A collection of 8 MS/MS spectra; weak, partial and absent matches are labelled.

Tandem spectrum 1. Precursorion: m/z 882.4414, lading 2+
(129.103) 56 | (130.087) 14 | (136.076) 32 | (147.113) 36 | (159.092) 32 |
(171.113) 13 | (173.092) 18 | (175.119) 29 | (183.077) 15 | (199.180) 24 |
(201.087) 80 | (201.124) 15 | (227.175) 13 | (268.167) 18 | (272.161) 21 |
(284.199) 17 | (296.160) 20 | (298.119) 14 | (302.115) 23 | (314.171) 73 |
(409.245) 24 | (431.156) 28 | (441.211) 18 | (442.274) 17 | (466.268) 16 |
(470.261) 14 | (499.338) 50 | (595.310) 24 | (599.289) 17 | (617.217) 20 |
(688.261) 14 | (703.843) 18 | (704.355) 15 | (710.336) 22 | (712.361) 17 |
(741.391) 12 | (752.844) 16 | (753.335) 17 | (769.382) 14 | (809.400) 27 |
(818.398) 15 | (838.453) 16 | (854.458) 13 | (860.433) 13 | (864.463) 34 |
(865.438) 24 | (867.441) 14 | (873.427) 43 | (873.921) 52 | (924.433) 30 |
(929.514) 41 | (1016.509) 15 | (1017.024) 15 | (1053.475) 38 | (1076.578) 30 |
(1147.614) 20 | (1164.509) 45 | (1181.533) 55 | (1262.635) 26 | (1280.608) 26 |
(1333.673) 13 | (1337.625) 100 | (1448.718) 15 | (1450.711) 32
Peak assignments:
1337.625  y11
201.087  b2
314.171  b3
129.103  y1-H2O
1181.533  y9
873.921  parent-NH3++
1164.509  y9-NH3
873.427  parent-H2O++
1053.475  y8
147.113  y1
1450.711  y12
136.076  Imm-Y
924.433  y7
809.400  y6
1280.608  y10
595.310  y4
409.245  y3
199.180  int(LL-CO)
710.336  y5
296.160  b3-H2O
173.092  a2
284.199  int(LLG)
466.268  b5-H2O
183.077  b2-H2O
130.087  y1-NH3
227.175  int(LL)
171.113  int(LG)
Matches:
#1 EALLGVQEDVDE(cam)YVK (prob. 70%)

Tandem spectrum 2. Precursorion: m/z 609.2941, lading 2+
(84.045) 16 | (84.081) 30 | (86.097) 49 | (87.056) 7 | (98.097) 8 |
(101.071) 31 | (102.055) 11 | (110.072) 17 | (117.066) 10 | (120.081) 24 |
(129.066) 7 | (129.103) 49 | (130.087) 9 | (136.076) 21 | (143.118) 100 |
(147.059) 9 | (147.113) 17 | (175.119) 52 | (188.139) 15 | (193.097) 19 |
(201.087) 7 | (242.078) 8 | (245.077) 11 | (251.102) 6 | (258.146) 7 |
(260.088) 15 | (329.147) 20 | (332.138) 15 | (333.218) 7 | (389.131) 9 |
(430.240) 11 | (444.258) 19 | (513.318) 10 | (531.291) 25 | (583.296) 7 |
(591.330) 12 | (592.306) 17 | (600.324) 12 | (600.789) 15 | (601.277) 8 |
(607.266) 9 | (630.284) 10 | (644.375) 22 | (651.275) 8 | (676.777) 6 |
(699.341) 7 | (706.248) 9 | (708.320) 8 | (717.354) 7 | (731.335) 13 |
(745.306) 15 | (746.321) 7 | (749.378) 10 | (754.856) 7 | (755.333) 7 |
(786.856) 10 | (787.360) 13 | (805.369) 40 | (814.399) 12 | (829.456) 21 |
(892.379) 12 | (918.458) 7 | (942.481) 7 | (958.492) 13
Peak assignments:
175.119  y1
86.097  Imm-L/I
101.071  Imm-Q
531.291  y5
644.375  y6
829.456  y8
444.258  y4
84.045  Imm-E-H2O
260.088  b2
958.492  y9
102.055  Imm-E
117.066  a1
389.131  b3
242.078  b2-H2O
Matches:
#1 (cam)-SDEGQLSPATR (prob. 55%)
#2 SD(cam)EGQLSPATR (prob. 15%)

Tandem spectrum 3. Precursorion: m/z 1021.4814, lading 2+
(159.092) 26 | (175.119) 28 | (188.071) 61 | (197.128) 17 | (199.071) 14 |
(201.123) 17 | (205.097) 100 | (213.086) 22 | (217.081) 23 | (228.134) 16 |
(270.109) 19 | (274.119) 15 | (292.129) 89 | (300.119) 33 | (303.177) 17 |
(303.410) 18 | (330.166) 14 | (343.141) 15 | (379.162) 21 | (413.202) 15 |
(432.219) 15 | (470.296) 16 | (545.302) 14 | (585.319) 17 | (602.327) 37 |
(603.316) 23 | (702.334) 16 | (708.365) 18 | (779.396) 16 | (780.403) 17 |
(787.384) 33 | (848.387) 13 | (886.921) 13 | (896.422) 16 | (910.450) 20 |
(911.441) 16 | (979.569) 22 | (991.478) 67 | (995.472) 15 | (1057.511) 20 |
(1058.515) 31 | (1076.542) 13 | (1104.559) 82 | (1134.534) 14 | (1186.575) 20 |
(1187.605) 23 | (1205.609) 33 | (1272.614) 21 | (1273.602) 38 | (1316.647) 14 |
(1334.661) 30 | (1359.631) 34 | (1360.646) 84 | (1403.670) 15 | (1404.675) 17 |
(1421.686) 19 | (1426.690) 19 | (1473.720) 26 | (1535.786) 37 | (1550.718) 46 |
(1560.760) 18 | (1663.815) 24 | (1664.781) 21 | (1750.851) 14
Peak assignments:
205.097  y1
292.129  y2
1104.559  b10
991.478  b9
1550.718  b14
1205.609  b11
787.384  b7
1334.661  b12
159.092  Imm-W
1663.815  b15
603.316  b11++
1187.605  b11-H2O
217.081  int(ES)
379.162  y3
910.450  b17-H2O++
1421.686  b13
585.319  b5
1404.675  b13-NH3
201.123  int(LS)
702.334  b13-H2O++
470.296  b4
1403.670  b13-H2O
274.119  y2-H2O
199.071  int(ES-H2O)
1316.647  b12-H2O
330.166  int(SEL)
1750.851  b16
Matches:
#1 KIDLDSDGFLTESELSSW (prob. 99%)

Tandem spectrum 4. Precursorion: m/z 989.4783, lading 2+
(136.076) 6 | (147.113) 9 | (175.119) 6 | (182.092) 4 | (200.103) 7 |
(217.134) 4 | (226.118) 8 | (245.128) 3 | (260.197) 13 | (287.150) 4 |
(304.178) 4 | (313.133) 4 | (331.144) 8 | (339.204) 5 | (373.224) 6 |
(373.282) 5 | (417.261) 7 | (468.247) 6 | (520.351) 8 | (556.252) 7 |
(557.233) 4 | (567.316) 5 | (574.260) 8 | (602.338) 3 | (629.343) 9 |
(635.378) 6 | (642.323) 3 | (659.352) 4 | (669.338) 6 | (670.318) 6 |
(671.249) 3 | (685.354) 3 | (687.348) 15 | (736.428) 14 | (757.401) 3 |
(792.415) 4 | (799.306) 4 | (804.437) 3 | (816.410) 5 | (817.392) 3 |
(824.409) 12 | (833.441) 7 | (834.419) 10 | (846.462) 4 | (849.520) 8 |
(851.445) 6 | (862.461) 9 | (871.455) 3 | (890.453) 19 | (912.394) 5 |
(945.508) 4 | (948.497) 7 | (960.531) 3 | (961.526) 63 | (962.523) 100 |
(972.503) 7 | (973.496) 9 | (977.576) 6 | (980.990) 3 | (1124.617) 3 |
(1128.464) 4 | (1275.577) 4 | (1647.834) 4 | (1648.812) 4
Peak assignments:
736.428  y6
260.197  y2
824.409  y13++
147.113  y1
520.351  y4
849.520  y7
331.144  b3
200.103  b2
635.378  y5
373.224  int(PFK)
977.576  y8
373.282  y3
792.415  y13-CH4SO++
1647.834  y13
313.133  b3-H2O
182.092  b2-H2O
960.531  y8-NH3
1124.617  y9
685.354  b6-H2O
Matches:
#1 QAMPFKC(triox)M(ox)QLTDFILK (prob. 85%)

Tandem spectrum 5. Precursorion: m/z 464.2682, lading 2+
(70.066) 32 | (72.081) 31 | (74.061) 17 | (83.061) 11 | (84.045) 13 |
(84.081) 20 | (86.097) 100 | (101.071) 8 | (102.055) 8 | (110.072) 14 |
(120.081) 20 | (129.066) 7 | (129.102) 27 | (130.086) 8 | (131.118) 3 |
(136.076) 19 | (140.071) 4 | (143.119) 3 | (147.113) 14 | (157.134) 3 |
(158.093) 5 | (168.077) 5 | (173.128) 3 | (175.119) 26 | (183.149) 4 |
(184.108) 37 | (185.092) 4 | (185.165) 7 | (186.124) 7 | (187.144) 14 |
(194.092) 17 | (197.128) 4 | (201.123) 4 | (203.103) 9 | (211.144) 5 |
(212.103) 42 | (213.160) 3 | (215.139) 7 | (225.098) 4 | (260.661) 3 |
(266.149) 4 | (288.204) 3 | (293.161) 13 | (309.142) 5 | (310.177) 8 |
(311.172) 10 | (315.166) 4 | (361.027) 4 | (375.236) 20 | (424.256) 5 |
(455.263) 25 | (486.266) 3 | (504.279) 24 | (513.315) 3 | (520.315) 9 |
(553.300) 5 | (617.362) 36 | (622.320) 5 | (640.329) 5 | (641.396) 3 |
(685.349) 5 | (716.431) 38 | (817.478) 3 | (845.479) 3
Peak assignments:
86.097  Imm-L/I
212.103  b2
716.431  y6
184.108  a2
617.362  y5
72.081  Imm-V
175.119  y1
455.263  parent-H2O++
504.279  y4
375.236  y3
194.092  b2-H2O
293.161  b3-H2O
84.045  Imm-E-H2O
311.172  b3
101.071  a1
102.055  Imm-E
185.165  int(VL-CO)
158.093  y1-NH3
424.256  b4
622.320  b6-H2O
640.329  b6
553.300  b5
201.123  int(SI)
173.128  int(SI-CO)
486.266  y4-H2O
288.204  y2
213.160  int(VL)
Matches:
#1 QT(-h2o)VLESIR (prob. 85%)

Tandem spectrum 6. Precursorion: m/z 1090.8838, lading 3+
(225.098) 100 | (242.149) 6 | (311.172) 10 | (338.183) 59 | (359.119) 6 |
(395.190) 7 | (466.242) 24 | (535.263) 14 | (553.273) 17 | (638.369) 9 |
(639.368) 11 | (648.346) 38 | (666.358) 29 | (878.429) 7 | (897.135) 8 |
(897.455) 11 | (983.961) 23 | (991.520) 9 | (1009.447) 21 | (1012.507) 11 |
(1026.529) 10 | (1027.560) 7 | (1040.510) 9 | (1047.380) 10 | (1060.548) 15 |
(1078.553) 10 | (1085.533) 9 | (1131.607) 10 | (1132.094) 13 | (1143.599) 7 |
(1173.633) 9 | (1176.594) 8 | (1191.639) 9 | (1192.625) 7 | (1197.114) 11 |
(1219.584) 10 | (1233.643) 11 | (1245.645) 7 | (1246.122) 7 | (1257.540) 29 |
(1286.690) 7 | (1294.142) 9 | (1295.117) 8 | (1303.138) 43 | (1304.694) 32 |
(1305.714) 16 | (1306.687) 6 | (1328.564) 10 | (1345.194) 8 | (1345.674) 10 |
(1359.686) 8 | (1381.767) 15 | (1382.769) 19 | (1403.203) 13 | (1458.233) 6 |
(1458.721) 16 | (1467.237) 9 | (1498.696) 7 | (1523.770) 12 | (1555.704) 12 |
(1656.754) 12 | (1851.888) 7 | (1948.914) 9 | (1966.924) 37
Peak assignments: none
Matches: no reliable match

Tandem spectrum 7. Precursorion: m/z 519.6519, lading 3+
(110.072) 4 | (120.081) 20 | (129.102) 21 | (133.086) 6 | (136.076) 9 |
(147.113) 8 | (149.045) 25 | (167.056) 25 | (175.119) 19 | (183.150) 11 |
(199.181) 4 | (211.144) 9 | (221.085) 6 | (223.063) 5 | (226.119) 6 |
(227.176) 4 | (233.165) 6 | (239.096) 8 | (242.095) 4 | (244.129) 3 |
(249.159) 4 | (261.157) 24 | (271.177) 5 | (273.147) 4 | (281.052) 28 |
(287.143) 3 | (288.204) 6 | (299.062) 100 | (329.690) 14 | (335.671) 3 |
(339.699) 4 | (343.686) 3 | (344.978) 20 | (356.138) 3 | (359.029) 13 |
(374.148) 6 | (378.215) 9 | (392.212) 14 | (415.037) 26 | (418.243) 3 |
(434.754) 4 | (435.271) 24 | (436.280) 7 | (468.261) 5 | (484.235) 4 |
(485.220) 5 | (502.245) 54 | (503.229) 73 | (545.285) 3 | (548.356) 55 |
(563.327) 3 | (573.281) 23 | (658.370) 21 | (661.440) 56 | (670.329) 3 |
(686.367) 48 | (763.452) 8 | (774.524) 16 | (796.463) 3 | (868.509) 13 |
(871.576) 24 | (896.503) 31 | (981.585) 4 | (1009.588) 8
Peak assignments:
661.440  y5
548.356  y4
686.367  b5
896.503  b7
871.576  y7
435.271  y3
573.281  b4
658.370  a5
120.081  Imm-F
175.119  y1
774.524  y6
392.212  b6++
868.509  a7
1009.588  b8
288.204  y2
271.177  y2-NH3
981.585  a8
545.285  a4
418.243  y3-NH3
287.143  b4++
343.686  b5++
Matches:
#1 LREC(pam)LPLIIFLR (prob. 65%)

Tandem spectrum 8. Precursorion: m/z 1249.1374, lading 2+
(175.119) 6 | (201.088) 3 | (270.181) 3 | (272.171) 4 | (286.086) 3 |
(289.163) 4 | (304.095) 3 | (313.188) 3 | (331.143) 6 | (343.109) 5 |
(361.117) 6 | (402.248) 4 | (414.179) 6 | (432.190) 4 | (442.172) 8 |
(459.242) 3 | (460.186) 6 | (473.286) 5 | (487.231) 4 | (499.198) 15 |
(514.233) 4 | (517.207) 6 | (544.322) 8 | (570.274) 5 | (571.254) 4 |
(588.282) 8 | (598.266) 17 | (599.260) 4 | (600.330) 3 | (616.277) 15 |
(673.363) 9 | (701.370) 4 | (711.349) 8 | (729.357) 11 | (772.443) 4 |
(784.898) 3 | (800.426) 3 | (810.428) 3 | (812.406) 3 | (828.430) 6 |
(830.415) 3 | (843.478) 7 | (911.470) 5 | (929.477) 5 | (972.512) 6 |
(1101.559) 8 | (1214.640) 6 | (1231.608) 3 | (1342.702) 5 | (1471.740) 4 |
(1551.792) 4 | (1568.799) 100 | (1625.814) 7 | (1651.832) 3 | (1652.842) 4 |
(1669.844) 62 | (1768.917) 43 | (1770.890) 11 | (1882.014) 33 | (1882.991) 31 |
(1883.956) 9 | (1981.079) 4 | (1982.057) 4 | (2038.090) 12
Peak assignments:
1568.799  y14
1669.844  y15
1768.917  y16
1882.014  y17
598.266  b6-H2O
499.198  b5-H2O
616.277  b6
2038.090  y19
729.357  b7
673.363  y6
544.322  y5
711.349  b7-H2O
1101.559  y10
588.282  a6
442.172  b4-H2O
843.478  y8
1214.640  y11
972.512  y9
828.430  b8
517.207  b5
361.117  b3
175.119  y1
460.186  b4
343.109  b3-H2O
473.286  y4
1342.702  y12
929.477  b9
911.470  b9-H2O
772.443  y7
701.370  a7
289.163  y2
1471.740  y13
1652.842  y15-H2O isotope
402.248  y3
432.190  a4
1981.079  y18
286.086  b2-H2O
313.188  int(GVGV)
304.095  b2
810.428  b8-H2O
270.181  int(GVI)
201.088  int(EA)
1651.832  y15-H2O
784.898  y14++
Matches:
#1 E(me)C(cam)GVGVIVTPEQIEEAVEAAINR (prob. 90%)

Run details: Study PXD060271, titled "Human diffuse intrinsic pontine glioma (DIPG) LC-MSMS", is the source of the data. The biological material was derived from Homo sapiens. Whole cell lysates pulled down with anti-Flag affinity gel; eluates run on SDS-PAGE, Coomassie-stained, all bands excised and in-gel digested; LC-MS/MS on Q Exactive HF; proteins searched against human UniProt at 1% FDR. Sample details: material: cells; extract: anti-Flag immunoprecipitation. Enzymatic digestion was performed using trypsin. Instrument: Q Exactive HF, HCD.